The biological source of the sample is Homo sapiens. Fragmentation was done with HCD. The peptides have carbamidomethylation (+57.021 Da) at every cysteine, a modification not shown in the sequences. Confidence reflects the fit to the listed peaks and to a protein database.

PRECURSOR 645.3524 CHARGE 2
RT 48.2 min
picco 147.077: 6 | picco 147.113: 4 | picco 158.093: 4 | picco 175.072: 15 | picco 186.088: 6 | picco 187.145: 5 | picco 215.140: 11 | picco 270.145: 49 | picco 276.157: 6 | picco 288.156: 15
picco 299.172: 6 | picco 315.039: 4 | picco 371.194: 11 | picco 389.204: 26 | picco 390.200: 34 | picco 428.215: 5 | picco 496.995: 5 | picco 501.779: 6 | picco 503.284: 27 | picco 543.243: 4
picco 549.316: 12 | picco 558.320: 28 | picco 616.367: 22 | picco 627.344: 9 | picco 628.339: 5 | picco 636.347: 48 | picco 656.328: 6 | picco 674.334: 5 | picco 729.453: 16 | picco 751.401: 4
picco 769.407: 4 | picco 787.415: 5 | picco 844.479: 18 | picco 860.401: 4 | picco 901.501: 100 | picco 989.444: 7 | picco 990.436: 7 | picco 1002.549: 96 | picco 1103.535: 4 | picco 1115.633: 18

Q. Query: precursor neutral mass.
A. 1288.690 Da, the result of (m/z minus 1.00728) times 2.

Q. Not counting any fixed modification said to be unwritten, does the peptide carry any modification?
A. Negative.

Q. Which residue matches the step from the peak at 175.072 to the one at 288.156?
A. The residue mass of leucine or isoleucine (L/I) is 113.084, which matches the gap of 113.084.

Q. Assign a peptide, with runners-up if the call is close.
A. SSLTGDLLLNEK
Est. probability: 0.99

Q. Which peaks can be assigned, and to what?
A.
901.501: y8
1002.549: y9
270.145: b3-H2O
636.347: p-H2O++
390.200: y3
558.320: y10++
503.284: y4
389.204: b4
616.367: y5
844.479: y7
1115.633: y10
729.453: y6
288.156: b3
175.072: b2
549.316: y10-H2O++
371.194: b4-H2O
215.140: int LT
147.077: a2
656.328: b7-H2O
501.779: y9++
276.157: y2
787.415: b8
187.145: int LT-CO
428.215: b5-H2O
674.334: b7
147.113: y1
543.243: b6-H2O
769.407: b8-H2O

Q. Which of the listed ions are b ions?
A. b2, b3, b4, b7 and b8.

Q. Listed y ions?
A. y1, y2, y3, y4, y5, y6, y7, y8, y9 and y10.

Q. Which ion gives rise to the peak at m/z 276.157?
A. m/z 276.157 represents y2, namely the last 2 residues (EK), charge 1+.